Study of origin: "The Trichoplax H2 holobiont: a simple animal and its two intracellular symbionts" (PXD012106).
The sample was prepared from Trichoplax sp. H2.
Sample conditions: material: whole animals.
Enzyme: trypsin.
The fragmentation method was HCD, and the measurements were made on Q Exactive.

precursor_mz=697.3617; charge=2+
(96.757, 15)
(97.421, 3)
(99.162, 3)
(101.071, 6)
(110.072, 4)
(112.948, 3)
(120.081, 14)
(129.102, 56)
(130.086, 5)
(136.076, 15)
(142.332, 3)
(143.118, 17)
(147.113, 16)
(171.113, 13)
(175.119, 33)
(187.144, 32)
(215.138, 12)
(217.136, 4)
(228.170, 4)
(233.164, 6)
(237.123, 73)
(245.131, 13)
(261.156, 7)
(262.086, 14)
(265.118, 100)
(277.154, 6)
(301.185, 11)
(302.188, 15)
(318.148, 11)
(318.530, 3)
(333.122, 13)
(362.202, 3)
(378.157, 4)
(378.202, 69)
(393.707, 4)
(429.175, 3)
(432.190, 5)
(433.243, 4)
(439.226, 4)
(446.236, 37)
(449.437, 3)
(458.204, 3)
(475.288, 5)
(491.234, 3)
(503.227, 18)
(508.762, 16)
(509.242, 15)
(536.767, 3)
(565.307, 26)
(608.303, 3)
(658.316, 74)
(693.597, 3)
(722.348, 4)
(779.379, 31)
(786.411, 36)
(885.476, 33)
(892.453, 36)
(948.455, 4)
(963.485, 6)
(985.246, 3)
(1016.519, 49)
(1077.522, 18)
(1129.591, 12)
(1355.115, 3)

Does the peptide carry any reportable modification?
Nope.

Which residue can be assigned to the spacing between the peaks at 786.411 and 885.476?
Here the gap is 99.065, a match for valine (V) with its residue mass of 99.068.

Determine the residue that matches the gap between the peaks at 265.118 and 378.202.
Spacing 113.084 -> leucine or isoleucine (L/I), residue mass 113.084.

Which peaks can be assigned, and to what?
{"y(1)+ +R": 175.119, "y(4)+ +GVD": 446.236, "y(6)+ +PD": 658.316, "y(7)+ +K": 786.411, "y(7)++": 393.707, "y(8)+ +V": 885.476, "y(9)+ +M": 1016.519, "y(9)++": 508.762, "y(10)+ +I": 1129.591, "y(10)++": 565.307, "b(2)+ +TY": 265.118, "b(3)+ +I": 378.202, "b(4)+ +M": 509.242, "b(5)+ +V": 608.303, "b(4)-H2O+": 491.234, "a(2)+": 237.123, "int(IM-CO)": 217.136, "int(VK)": 228.170, "int(IM)": 245.131, "int(YI)": 277.154, "Y immonium": 136.076}

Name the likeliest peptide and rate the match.
TYIMVKPDGVDR
Probability correct: 99%
Another precursor seems to contribute: AVM(ox)NALGSC(cam)LTNK (2+), giving y(1)+ 147.113, b(2)+ 171.113, y(2)+ 261.156, b(3)+ 318.148, y(3)+ 362.202, b(4)+ 432.190, y(4)+ 475.288, b(5)+ 503.227, y(6)+ 722.348, y(8)+ 892.453, y(9)+ 963.485